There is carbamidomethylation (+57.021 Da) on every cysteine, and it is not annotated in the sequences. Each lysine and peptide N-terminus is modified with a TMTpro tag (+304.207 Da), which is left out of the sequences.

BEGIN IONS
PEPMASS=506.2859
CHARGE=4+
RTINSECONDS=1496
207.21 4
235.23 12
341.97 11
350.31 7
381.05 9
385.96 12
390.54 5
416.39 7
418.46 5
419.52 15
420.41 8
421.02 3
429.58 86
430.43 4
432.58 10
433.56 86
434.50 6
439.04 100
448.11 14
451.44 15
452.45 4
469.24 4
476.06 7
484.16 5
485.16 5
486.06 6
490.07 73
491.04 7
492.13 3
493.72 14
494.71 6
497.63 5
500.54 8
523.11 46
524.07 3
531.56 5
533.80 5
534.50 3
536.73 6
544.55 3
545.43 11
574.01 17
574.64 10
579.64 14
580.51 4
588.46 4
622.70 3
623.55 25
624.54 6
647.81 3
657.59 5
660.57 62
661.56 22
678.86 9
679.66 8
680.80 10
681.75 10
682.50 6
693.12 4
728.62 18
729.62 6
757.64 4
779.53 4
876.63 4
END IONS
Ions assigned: 545.43 = y5; 439.04 = y8^2+; 523.11 = y10^2+; 579.64 = y11^2+; 647.81 = y12^2+; 432.58 = y12^3+; 657.59 = b4; 728.62 = b5; 433.56 = b6^2+; 490.07 = b7^2+; 574.01 = b9^2+; 729.62 = b5 13C
Proposed peptide: ALPAAHIPAPPHEGSPR
Certainty: 99%
Theoretical neutral mass: 2021.1131 Da; Mass error: +0.7 ppm

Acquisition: The sample was obtained from Homo sapiens. Recorded for this sample: strain: Ramos; material: cells. Peptides were produced with trypsin as the protease. Peptides were fragmented with CID. The fragment scans are low resolution (about ±0.5 m/z).